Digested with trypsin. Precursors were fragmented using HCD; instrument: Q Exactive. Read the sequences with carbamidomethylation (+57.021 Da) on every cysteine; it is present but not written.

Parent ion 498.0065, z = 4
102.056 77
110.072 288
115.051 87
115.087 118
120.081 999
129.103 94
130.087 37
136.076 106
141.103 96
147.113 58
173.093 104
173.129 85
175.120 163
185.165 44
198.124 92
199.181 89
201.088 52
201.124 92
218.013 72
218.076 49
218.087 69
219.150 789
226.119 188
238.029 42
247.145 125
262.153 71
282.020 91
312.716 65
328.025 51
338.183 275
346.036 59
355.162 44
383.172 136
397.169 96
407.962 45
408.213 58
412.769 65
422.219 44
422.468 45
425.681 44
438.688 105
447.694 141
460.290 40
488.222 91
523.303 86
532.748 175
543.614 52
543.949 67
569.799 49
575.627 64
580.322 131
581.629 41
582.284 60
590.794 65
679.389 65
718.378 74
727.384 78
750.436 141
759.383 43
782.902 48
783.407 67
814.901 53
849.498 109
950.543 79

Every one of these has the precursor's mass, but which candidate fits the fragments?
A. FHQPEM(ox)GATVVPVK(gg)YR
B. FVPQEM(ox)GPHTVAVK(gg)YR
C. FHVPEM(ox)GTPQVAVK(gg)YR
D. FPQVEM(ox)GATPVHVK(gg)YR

Answer: B (FVPQEM(ox)GPHTVAVK(gg)YR).

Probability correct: 99%
Ion assignments:
120.081 Imm-F
219.150 a2
110.072 Imm-H
338.183 y2
226.119 PQ internal
175.120 y1
580.322 y3
247.145 b2
849.498 y6
136.076 Imm-Y
201.124 TV internal
198.124 PQ-CO internal
173.129 TV-CO internal
950.543 y7
727.384 y12-CH4SO(2+)
102.056 Imm-E
679.389 y4
814.901 y13-NH3(2+)
355.162 PQE internal
759.383 y12(2+)
581.629 y14(3+)